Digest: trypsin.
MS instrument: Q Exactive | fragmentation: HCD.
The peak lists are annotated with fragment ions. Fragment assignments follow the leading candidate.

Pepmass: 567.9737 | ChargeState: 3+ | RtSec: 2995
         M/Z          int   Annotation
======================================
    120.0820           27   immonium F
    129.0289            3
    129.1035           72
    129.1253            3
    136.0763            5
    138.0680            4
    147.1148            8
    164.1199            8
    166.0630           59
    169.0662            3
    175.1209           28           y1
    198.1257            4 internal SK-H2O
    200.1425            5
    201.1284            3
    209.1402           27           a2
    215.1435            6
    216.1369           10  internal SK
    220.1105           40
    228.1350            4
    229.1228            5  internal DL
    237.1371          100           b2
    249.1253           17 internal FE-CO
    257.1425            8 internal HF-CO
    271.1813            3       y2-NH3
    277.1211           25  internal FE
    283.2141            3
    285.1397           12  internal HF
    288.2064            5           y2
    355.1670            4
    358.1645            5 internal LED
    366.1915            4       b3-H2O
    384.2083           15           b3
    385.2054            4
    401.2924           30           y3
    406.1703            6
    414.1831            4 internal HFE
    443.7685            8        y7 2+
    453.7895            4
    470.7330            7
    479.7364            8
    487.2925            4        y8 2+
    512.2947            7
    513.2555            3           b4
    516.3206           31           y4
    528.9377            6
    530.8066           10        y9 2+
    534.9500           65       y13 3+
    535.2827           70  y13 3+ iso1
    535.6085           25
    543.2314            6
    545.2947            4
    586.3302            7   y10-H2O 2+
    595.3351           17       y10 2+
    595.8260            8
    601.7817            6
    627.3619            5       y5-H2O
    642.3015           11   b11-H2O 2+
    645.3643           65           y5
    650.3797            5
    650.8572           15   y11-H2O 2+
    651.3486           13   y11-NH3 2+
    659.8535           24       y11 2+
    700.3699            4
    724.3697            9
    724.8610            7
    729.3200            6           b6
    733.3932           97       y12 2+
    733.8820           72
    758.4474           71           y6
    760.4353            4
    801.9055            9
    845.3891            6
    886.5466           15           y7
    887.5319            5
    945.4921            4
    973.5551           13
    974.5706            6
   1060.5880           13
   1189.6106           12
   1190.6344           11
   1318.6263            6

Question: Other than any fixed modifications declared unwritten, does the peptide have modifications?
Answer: None to report.

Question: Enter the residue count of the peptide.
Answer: 14 residues in total.

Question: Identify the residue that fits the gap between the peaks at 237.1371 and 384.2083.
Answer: The residue mass of phenylalanine (F) is 147.0684, which matches the gap of 147.0712.

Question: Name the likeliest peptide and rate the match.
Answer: VHFEESSKLEDLLR, very strong